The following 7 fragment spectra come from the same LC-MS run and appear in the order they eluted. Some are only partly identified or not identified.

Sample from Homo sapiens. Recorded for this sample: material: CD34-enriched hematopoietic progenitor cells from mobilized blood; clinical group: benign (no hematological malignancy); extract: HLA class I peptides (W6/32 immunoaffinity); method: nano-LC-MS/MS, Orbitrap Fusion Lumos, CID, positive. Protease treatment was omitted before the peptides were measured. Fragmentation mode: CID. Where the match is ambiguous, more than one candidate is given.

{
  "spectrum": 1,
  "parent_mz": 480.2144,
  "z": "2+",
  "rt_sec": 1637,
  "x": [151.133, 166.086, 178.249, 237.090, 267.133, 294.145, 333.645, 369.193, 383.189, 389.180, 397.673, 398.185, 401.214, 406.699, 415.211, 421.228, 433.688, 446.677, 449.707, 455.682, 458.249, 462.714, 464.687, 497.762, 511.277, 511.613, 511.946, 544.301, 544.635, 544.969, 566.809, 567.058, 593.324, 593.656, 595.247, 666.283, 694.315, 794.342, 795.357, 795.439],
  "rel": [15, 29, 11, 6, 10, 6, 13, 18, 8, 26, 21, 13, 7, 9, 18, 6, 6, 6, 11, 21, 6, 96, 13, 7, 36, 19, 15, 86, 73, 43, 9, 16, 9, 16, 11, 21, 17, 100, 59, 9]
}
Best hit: HAVGDDAQF
Confidence in the match: tentative, 55%
Could also be: another sequence or form (tentative, 45%)
Ions assigned:
166.086	y1 +F
294.145	y2 +Q
595.247	b6
666.283	b7 +A
333.645	b7(2+)
794.342	b8 +Q
397.673	b8(2+)

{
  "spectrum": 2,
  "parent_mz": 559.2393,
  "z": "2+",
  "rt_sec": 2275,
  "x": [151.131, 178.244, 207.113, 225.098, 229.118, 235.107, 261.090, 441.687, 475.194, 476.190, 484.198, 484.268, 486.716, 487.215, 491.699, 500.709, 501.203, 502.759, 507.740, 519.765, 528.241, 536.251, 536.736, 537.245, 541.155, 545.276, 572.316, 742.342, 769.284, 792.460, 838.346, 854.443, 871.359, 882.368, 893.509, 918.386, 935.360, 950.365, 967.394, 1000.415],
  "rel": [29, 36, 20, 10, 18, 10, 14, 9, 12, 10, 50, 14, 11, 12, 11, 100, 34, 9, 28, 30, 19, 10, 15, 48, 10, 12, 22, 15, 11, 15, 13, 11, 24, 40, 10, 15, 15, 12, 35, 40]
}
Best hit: unknown

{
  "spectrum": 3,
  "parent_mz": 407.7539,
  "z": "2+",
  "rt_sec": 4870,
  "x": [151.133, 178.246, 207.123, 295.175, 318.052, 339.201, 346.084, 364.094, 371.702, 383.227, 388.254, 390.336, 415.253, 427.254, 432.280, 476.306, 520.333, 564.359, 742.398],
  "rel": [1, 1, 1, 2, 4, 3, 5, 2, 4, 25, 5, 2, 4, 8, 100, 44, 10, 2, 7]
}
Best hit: unassigned

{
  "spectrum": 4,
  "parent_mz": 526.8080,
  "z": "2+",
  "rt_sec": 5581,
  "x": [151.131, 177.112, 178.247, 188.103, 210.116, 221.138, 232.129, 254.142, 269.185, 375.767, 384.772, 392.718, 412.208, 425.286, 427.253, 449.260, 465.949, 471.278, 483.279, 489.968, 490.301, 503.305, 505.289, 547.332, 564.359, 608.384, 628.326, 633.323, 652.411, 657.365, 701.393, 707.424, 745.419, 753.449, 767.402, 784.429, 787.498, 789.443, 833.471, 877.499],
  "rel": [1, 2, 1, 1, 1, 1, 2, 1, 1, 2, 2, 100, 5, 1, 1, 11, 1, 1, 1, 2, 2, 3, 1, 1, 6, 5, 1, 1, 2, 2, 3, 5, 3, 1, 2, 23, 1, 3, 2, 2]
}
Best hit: unknown

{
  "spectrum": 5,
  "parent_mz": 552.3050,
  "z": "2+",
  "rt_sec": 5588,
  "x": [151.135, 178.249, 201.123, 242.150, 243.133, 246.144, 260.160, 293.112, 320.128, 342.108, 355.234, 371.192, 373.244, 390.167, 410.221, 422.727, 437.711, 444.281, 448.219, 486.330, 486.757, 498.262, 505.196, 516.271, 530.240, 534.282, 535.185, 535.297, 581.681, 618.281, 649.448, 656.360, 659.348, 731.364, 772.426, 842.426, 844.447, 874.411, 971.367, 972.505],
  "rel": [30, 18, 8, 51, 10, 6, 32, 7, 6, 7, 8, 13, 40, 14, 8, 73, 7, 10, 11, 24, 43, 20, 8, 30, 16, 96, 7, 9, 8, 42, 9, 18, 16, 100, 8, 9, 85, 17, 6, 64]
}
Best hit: M[Oxidation]LDEILLQL
Confidence in the match: confident, 99%
Could also be: none
Mods: oxidation on M1; Theoretical neutral mass: 1102.5944 Da; Backbone bonds with an ion: 5 of 8; Source protein: DNA polymerase delta subunit 2 (POLD2, P49005); Protein positions: 278-286; Protein's organism: Homo sapiens
Ions assigned:
260.160	y2 +QL
373.244	y3 +L
486.330	y4 +L
505.196	b4
618.281	b5 +I
731.364	b6 +L
844.447	b7 +L
972.505	b8 +Q
242.150	y2-H2O
243.133	y2-NH3
355.234	y3-H2O

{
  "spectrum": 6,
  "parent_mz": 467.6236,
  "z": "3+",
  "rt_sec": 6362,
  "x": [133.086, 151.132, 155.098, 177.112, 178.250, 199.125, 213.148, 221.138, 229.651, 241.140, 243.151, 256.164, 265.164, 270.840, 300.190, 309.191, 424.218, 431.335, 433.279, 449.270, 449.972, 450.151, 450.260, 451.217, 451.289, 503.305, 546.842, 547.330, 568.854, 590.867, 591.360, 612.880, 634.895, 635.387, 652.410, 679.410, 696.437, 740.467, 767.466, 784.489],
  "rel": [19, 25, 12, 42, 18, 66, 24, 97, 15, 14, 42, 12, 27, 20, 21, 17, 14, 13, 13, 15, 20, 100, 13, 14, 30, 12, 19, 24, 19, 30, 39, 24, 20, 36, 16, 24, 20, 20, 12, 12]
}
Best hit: no reliable match

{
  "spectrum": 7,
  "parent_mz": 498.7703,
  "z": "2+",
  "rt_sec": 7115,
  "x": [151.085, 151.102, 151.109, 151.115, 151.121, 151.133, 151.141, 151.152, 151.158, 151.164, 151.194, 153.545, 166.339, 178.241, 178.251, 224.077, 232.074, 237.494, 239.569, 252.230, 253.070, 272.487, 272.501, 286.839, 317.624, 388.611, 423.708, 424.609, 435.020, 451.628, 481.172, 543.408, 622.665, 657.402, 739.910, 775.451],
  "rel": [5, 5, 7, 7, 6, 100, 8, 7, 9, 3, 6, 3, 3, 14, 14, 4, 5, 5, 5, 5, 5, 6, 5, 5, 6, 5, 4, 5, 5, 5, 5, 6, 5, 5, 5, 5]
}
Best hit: no confident match